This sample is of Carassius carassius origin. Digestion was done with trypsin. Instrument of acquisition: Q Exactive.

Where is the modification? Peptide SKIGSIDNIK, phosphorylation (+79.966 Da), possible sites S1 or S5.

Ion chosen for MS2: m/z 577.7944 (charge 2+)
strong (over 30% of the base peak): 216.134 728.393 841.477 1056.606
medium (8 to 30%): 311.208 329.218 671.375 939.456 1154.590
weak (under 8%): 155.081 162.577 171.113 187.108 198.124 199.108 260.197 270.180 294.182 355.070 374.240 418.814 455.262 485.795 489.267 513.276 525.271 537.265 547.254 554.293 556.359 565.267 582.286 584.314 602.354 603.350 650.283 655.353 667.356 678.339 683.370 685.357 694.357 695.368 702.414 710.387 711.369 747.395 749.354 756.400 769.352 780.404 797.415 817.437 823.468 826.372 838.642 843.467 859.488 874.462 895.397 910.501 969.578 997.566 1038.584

Answer: S5 (SKIGS(ph)IDNIK). The fragment evidence, b(2) at 216.134, b(3) at 329.218 and y(8) at 939.456, agrees with S5 but not with S1.

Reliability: 99%
Fragment ions: 260.197 (y(2)), 374.240 (y(3)), 489.267 (y(4)), 602.354 (y(5)), 769.352 (y(6)), 826.372 (y(7)), 939.456 (y(8)), 216.134 (b(2)), 329.218 (b(3)), 895.397 (b(8)), 671.375 (y(6)-H3PO4), 728.393 (y(7)-H3PO4), 841.477 (y(8)-H3PO4), 969.578 (y(9)-H3PO4), 525.271 (y(9)-H2O²⁺), 198.124 (b(2)-H2O), 199.108 (b(2)-NH3), 311.208 (b(3)-H2O), 455.262 (b(5)-H3PO4), 683.370 (b(7)-H3PO4), 797.415 (b(8)-H3PO4), 910.501 (b(9)-H3PO4), 1154.590 (precursor), 171.113 (internal IG)